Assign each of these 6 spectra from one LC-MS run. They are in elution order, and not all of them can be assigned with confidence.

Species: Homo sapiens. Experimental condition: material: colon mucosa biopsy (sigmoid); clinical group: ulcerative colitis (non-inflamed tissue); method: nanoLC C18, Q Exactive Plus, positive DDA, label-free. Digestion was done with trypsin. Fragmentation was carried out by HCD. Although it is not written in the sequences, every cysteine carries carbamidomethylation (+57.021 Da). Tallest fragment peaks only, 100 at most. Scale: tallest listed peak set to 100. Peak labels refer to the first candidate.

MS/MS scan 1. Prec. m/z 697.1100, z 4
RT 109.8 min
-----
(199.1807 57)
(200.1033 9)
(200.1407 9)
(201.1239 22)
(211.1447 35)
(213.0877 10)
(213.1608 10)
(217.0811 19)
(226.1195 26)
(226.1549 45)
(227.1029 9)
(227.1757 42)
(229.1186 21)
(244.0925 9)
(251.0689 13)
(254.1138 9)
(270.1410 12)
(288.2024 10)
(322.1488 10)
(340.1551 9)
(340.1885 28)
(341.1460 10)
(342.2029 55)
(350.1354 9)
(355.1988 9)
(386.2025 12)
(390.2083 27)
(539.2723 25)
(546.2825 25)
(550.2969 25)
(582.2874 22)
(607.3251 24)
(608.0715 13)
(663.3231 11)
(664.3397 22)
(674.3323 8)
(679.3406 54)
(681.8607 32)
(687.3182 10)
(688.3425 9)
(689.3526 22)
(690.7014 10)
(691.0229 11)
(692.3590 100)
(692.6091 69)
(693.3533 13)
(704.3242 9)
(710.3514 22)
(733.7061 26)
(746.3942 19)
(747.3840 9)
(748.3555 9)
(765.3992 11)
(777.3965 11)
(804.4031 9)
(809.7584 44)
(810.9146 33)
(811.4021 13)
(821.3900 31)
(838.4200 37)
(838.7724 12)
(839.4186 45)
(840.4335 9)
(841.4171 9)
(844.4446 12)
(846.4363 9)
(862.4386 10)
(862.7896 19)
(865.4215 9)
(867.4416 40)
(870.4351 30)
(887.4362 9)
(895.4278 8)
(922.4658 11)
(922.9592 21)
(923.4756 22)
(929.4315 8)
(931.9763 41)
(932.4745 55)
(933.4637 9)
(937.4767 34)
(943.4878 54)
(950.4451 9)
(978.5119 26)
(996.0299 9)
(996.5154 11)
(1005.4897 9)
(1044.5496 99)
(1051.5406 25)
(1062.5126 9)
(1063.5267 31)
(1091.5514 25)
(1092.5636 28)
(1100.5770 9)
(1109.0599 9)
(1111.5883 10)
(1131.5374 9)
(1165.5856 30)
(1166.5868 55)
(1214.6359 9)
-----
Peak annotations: y5 = 607.3251; y8 +KNE = 978.5119; y11 2+ +LRD = 681.8607; y12 2+ +E = 746.3942; y13 2+ +E = 810.9146; y14 2+ +L = 867.4416; y15 2+ +E = 931.9763; y16 2+ +K = 996.0299; y16 3+ = 664.3397; y17 2+ +P = 1044.5496; y18 2+ +E = 1109.0599; y19 2+ +L = 1165.5856; y19 3+ = 777.3965; y20 3+ +P = 809.7584; y21 3+ +S = 838.7724; y22 3+ +A = 862.4386; b2 +QA = 200.1033; b10 = 1051.5406; b15 2+ = 846.4363; y15-H2O 2+ = 922.9592; b3-NH3 = 254.1138; b4-H2O = 340.1551; b4-NH3 = 341.1460; b6-H2O = 550.2969; b7-H2O = 679.3406; parent-H2O 4+ = 692.3590; parent-NH3 4+ = 692.6091; PLE internal = 340.1885; EPK internal = 355.1988; y15 2+ M+1 = 932.4745
Sequence: QAASPLEPKELEELRDKNESLTMR selected as M+1 [0.90]
Calculated mass: 2783.4124 Da | From protein: Nuclear mitotic apparatus protein 1 (NUMA1, Q14980)

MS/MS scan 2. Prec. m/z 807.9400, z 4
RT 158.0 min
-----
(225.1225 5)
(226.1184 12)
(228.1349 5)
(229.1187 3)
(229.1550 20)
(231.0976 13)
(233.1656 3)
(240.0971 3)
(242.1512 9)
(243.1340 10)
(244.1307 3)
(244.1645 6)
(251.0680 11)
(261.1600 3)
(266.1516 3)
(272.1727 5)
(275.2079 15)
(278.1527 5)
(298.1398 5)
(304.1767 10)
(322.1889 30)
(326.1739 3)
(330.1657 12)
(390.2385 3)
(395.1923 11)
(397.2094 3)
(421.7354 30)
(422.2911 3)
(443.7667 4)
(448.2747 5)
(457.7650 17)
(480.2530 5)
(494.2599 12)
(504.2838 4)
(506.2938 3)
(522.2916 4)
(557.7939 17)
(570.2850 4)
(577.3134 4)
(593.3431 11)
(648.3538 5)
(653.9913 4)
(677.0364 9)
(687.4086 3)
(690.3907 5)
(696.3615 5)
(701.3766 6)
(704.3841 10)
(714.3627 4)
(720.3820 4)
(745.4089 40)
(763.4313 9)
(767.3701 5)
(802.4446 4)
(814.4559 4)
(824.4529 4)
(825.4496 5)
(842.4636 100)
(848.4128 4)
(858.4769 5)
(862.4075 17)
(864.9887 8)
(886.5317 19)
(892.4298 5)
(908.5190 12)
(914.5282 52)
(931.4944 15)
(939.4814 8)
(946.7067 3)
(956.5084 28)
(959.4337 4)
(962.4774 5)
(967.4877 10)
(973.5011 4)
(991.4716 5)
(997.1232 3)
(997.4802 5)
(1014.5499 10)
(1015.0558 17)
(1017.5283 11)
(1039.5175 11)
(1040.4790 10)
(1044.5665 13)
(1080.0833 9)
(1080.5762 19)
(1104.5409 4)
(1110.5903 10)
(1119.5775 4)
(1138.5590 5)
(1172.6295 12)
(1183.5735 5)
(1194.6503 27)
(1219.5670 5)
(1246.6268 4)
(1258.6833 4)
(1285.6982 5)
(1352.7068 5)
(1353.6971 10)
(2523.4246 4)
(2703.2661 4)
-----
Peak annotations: y4 = 448.2747; y5 +E = 577.3134; y6 +A = 648.3538; y7 +P = 745.4089; y8 +P = 842.4636; y8 2+ = 421.7354; y9 +N = 956.5084; b3 +ALH = 322.1889; b6 +PRE = 704.3841; b8 +PL = 914.5282; b8 2+ = 457.7650; b9 2+ +P = 506.2938; b17 2+ = 1014.5499; b18 2+ +M = 1080.0833; b18 3+ = 720.3820; y8-H2O = 824.4529; y8-NH3 = 825.4496; y9-NH3 = 939.4814; b3-H2O = 304.1767; a8 = 886.5317; PPA internal = 266.1516; PAE internal = 298.1398; EVT internal = 330.1657; PPAE internal = 395.1923; PAEV internal = 397.2094; PPAEV internal = 494.2599; PREPL internal = 593.3431; PREPLP internal = 690.3907; PPIQQH internal = 701.3766; b17 2+ M+1 = 1015.0558; b18 2+ M+1 = 1080.5762
Sequence: ALHPREPLPPIQQHIWNMLNPPAEVTTK selected as M+1 [0.70]; ALHPREPLPPIQQ(+0.98)HIWNMLNPPAEVTTK [0.10]; ALHPREPLPPIQ(+0.98)QHIWNMLNPPAEVTTK [0.10]
From protein: X-ray repair cross-complementing protein 5 (XRCC5, P13010)

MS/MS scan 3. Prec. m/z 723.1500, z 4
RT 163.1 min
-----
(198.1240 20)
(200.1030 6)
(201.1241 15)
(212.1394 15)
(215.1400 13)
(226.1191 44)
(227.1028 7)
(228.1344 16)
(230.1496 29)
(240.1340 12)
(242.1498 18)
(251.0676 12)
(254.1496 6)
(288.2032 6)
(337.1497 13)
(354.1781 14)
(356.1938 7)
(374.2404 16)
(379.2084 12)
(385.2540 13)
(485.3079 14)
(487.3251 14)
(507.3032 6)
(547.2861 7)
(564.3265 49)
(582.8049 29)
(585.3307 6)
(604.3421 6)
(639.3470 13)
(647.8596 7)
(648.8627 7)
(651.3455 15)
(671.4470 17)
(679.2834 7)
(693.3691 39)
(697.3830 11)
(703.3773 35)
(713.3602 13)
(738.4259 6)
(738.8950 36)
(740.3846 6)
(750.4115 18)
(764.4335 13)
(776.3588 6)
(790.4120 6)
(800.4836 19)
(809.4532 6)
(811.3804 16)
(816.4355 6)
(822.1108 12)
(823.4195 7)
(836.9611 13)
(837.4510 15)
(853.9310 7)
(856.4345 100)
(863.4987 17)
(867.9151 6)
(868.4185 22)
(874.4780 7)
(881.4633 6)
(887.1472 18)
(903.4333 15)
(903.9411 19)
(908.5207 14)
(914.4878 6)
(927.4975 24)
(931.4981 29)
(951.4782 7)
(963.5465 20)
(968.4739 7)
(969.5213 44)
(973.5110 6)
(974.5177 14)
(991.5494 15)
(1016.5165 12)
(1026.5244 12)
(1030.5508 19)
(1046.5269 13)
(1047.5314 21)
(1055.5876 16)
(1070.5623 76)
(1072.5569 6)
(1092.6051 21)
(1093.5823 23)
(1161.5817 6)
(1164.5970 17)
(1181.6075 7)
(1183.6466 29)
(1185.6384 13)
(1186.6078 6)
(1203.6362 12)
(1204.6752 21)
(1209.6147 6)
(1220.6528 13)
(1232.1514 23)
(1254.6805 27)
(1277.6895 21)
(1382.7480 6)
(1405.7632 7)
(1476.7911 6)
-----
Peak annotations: y3 +FGR = 379.2084; y4 +K = 507.3032; y5 +G = 564.3265; y6 +E = 693.3691; y7 +Y = 856.4345; y8 +I = 969.5213; y9 +T = 1070.5623; y10 +L = 1183.6466; y11 +A = 1254.6805; y12 +Q = 1382.7480; y22 2+ = 1232.1514; y24 3+ +PV = 887.1472; b2 +TK = 230.1496; b13 2+ = 697.3830; b23 3+ = 837.4510; y18-H2O 2+ = 1030.5508; b2-H2O = 212.1394
Sequence: TKPVTGNLRPEEALQALTIYEGKFGR selected as M+1 [0.90]
Calculated mass: 2887.5556 Da | From protein: Cytoplasmic dynein 1 heavy chain 1 (DYNC1H1, Q14204)

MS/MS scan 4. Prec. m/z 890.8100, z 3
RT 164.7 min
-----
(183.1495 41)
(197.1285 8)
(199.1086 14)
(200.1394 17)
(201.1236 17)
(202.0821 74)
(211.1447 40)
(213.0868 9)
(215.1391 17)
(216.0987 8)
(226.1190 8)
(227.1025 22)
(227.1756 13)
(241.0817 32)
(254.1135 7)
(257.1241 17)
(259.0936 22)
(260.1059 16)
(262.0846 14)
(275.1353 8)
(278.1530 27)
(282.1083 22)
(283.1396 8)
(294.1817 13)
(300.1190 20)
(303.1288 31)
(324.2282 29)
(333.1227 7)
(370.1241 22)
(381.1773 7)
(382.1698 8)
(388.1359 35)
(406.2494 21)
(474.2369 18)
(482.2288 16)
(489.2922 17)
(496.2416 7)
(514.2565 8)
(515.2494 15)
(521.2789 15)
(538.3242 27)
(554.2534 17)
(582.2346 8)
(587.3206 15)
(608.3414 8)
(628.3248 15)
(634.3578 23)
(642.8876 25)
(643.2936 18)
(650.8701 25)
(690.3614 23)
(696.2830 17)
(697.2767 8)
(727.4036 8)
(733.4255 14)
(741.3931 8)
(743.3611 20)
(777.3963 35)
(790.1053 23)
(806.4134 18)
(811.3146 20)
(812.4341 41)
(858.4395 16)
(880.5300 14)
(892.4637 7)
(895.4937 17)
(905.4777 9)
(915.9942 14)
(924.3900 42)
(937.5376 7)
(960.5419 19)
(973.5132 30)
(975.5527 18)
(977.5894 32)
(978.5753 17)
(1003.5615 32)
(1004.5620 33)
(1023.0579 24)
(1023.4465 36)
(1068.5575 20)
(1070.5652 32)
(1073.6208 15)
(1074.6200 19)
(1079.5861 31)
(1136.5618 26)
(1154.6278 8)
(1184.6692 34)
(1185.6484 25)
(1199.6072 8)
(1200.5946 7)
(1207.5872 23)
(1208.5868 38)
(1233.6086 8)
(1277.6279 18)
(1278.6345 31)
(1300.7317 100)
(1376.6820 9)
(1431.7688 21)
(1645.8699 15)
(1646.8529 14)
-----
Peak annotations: y2 +MK = 278.1530; y3 +K = 406.2494; y4 +D = 521.2789; y5 +L = 634.3578; y6 +V = 733.4255; y8 +NK = 975.5527; y9 +V = 1074.6200; y11 +PE = 1300.7317; y11 2+ = 650.8701; y12 +M = 1431.7688; y14 +DV = 1645.8699; y16 2+ +GK = 915.9942; y17 2+ +D = 973.5132; y18 2+ +V = 1023.0579; y19 2+ +L = 1079.5861; y21 2+ +PI = 1184.6692; y21 3+ = 790.1053; b2 +SN = 202.0821; b3 +T = 303.1288; y10-H2O = 1185.6484; y19-H2O 2+ = 1070.5652; b4-H2O = 382.1698; b5-NH3 = 496.2416; b6-H2O = 608.3414; a3 = 275.1353; PIL internal = 324.2282; KDVM internal = 474.2369; PILVD internal = 538.3242
Sequence: SNTPILVDGKDVMPEVNKVLDKMK [0.99]
Calculated mass: 2669.4132 Da | From protein: Glucose-6-phosphate isomerase (GPI, P06744)

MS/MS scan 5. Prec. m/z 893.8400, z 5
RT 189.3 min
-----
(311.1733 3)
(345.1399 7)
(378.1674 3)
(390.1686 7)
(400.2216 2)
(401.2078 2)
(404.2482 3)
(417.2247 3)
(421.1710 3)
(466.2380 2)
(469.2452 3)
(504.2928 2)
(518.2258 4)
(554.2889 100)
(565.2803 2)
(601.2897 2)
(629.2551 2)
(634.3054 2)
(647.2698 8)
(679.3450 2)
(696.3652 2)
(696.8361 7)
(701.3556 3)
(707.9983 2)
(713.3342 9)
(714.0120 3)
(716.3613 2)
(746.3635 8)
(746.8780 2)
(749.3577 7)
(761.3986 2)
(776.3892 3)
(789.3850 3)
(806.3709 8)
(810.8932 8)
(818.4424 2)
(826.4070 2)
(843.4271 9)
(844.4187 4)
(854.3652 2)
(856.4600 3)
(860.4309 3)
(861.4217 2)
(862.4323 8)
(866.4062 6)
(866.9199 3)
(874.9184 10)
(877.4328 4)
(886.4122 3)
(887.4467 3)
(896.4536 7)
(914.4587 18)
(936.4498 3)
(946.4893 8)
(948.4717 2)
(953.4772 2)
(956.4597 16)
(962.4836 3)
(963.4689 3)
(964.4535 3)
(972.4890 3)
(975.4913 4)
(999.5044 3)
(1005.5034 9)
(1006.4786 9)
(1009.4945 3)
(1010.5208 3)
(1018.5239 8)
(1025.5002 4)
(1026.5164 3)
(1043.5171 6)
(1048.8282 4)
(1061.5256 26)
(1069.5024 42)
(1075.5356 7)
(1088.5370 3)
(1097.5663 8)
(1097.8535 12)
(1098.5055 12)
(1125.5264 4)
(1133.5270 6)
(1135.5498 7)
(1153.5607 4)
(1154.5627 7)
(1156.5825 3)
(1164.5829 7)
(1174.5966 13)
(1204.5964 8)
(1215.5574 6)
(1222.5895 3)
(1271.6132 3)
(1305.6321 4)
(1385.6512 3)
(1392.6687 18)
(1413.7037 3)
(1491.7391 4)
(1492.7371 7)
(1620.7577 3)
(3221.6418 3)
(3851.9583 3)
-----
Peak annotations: y4 = 404.2482; y7 +REE = 818.4424; y8 +Q = 946.4893; y9 +E = 1075.5356; y10 +E = 1204.5964; y11 +T = 1305.6321; y12 +S = 1392.6687; y12 2+ = 696.8361; y13 +V = 1491.7391; y13 2+ = 746.3635; y14 +E = 1620.7577; y14 2+ = 810.8932; y15 2+ +Q = 874.9184; y16 2+ +Y = 956.4597; y18 2+ +PE = 1069.5024; y18 3+ = 713.3342; y19 2+ +Q = 1133.5270; y21 2+ +LY = 1271.6132; b4 = 400.2216; b6 +NS = 601.2897; b8 +LE = 843.4271; b9 +A = 914.4587; b10 +F = 1061.5256; b11 +I = 1174.5966; b14 2+ +FET = 776.3892; b18 2+ = 1018.5239; b18 3+ = 679.3450; y7-NH3 2+ = 401.2078; y15-NH3 2+ = 866.4062; b3-H2O = 311.1733; b7-H2O = 696.3652; b8-NH3 = 826.4070; b9-H2O = 896.4536; b10-H2O = 1043.5171; b11-H2O = 1156.5825; b17-NH3 2+ = 953.4772; b24-H2O 2+ = 1413.7037; TQD internal = 345.1399; FET internal = 378.1674; PEY internal = 390.1686; EYQ internal = 421.1710; YQPE internal = 518.2258; PEYQE internal = 647.2698; y13 M+1 = 1492.7371
Sequence: EKAANSLEAFIFETQDKLYQPEYQEVSTEEQREEISGK selected as M+1 [0.85]
Calculated mass: 4463.1292 Da | From protein: Hypoxia up-regulated protein 1 (HYOU1, Q9Y4L1)

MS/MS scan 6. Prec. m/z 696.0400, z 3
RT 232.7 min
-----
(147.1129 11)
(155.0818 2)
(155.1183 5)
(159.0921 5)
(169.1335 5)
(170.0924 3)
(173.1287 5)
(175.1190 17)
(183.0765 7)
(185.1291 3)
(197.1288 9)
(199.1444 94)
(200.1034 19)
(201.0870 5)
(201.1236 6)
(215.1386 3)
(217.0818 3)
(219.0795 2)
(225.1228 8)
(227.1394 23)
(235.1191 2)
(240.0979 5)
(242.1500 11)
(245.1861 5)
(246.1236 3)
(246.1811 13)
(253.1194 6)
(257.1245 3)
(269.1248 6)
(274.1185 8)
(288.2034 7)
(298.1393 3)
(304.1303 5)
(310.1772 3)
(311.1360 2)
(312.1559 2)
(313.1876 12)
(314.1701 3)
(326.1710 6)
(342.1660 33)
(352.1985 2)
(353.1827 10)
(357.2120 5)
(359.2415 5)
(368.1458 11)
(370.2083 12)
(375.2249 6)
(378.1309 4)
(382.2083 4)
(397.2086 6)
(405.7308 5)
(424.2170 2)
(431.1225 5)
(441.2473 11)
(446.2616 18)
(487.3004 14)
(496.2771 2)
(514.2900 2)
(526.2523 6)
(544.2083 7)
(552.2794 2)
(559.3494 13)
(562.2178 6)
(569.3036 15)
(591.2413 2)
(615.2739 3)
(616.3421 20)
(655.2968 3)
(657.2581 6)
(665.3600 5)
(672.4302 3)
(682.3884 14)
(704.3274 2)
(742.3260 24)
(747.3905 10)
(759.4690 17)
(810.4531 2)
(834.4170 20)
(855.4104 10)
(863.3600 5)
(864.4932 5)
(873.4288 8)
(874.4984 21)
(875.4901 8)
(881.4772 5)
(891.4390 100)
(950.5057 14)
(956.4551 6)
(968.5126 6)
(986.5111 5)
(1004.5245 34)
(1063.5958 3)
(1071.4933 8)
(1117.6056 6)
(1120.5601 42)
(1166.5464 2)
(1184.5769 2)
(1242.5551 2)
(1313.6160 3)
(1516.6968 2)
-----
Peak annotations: y1 +R = 175.1190; y2 +L = 288.2034; y3 +A = 359.2415; y4 +Q = 487.3004; y5 +E = 616.3421; y6 +M = 747.3905; y7 +S = 834.4170; y8 +G = 891.4390; y9 +L = 1004.5245; y10 +L = 1117.6056; b2 +AQ = 200.1034; b3 +L = 313.1876; b4 +Q = 441.2473; b5 +Q = 569.3036; b6 +I = 682.3884; b7 +Q = 810.4531; b8 +A = 881.4772; b9 +S = 968.5126; y8-H2O = 873.4288; y9-H2O = 986.5111; b2-NH3 = 183.0765; b4-NH3 = 424.2170; b5-NH3 = 552.2794; b6-NH3 = 665.3600; b9-H2O = 950.5057; b10-H2O = 1063.5958; QLQ internal = 370.2083
Sequence: AQLQQIQASLLGSMEQALR selected as M+1 [0.90]
Calculated mass: 2084.1048 Da | From protein: Hexokinase-3 (HK3, P52790)